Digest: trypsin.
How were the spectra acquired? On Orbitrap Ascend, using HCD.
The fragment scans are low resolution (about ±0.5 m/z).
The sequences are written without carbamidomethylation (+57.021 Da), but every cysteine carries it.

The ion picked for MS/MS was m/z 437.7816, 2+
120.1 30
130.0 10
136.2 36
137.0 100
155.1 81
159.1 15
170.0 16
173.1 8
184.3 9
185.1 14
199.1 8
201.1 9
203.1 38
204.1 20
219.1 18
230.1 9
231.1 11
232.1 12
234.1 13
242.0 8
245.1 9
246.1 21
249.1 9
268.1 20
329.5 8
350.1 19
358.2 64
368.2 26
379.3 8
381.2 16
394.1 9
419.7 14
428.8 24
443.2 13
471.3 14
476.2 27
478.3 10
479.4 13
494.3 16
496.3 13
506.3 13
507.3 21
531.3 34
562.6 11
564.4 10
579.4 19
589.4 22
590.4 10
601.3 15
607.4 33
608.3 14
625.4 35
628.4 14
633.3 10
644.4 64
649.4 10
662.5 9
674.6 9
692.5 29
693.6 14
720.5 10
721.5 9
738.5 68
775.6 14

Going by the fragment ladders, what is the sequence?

For the precursor at m/z 437.7816 in charge state 2+, the neutral mass is 873.549 Da.

Reading the y ions from the C-terminus, with water plus a proton (19.018) as the start:
y? 155.1: +136.1 = an unread stretch
y? 268.1: +113.0 = L/I
y? 381.2: +113.1 = L/I
y? 496.3: +115.1 = D
y? 625.4: +129.1 = E
y? 738.5: +113.1 = L/I
From the end of the y ladder to the whole peptide (MH+): 136.1 = an unread stretch

b series | from N-terminus | start H+ (1.007):
b? 379.3: +378.3 = an unread stretch
b? 494.3: +115.0 = D
b? 607.4: +113.1 = L/I
b? 720.5: +113.1 = L/I
From the end of the b ladder to the whole peptide (MH+, less water): 136.0 = an unread stretch

That gives {136.1}LEDLL{136.1}; these steps do not settle the rest. Mass does not tell L from I, so L stands for either.

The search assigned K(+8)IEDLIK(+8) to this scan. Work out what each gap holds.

K(+8) weighs 136.109, for the gap of 136.1.
K(+8) weighs 136.109, for the gap of 136.1.
The whole peptide comes to 873.551 Da, against 873.549 measured.

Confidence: very high
Labelled peaks:
mz,ion
155.1,y1
738.5,y6
625.4,y5
607.4,b5
476.2,b4-H2O
428.8,prec-H2O 2+
268.1,y2
381.2,y3
494.3,b4
496.3,y4
232.1,b2-H2O
478.3,y4-H2O
720.5,b6
379.3,b3